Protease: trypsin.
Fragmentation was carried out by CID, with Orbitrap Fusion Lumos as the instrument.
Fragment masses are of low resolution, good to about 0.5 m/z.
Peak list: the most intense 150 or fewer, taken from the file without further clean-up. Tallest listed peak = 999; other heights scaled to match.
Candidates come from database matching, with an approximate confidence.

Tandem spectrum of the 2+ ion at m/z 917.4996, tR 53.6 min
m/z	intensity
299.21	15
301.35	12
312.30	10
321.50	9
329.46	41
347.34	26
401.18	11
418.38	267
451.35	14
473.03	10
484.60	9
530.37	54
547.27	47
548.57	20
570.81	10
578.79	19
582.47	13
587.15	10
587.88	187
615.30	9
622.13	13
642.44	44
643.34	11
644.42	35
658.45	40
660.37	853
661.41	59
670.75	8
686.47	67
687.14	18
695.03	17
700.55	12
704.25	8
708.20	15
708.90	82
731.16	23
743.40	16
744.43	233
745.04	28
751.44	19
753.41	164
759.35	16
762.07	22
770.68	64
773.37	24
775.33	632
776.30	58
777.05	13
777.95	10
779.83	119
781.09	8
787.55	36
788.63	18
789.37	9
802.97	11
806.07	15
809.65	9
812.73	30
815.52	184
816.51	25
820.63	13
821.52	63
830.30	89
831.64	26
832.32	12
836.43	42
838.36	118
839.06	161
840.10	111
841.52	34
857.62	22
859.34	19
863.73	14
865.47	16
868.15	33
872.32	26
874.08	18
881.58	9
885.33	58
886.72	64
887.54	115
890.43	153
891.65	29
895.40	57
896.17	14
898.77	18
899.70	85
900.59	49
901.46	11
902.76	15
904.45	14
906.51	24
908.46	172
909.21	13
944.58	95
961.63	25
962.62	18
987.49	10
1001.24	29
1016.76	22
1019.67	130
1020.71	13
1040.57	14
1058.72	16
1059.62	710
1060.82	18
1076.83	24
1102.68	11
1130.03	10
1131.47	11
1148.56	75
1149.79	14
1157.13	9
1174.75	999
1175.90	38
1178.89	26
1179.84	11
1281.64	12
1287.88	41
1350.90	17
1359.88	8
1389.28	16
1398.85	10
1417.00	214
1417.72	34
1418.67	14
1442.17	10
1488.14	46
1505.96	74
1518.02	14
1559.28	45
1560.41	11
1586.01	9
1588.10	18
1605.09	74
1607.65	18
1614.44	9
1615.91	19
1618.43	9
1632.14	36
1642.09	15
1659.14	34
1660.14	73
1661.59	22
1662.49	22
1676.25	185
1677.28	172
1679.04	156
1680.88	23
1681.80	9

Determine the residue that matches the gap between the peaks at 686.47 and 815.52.
For a gap of 129.05, the match is glutamate (E), with residue mass 129.04.

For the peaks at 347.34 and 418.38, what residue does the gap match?
The distance between the peaks is 71.04, which fits the residue mass of alanine (A), 71.04.

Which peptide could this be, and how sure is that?
(+229.16)-VK(+229.16)EEDDIEAATR
How sure: confident

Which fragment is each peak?
y3 at 347.34, y4 at 418.38, y5-NH3 at 530.37, y5 at 547.27, b6++ at 587.88, y6-H2O at 642.44, a2 at 658.45, y6 at 660.37, y6 M+1 at 661.41, b2 at 686.47, b8++ at 708.90, b9++ or y11-H2O++ at 744.43, y11++ at 753.41, y7 at 775.33, y7 M+1 at 776.30, b10++ at 779.83, a3 at 787.55, b3 at 815.52, b3 M+1 at 816.51, y8-H2O at 872.32, y8 at 890.43, parent-H2O++ at 908.46, b4 at 944.58, y9 at 1019.67, y9 M+1 at 1020.71, b5 at 1059.62, y10 at 1148.56, b6 at 1174.75, b6 M+1 at 1175.90, b7 at 1287.88, b8 at 1417.00, y11 at 1505.96

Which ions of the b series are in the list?
b2, b3, b4, b5, b6, b7, b8 and b10.

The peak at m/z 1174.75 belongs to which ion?
At m/z 1174.75 the ion is b6, which denotes the first 6 residues (VKEEDD), charge 1+.

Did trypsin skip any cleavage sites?
1 (after K2).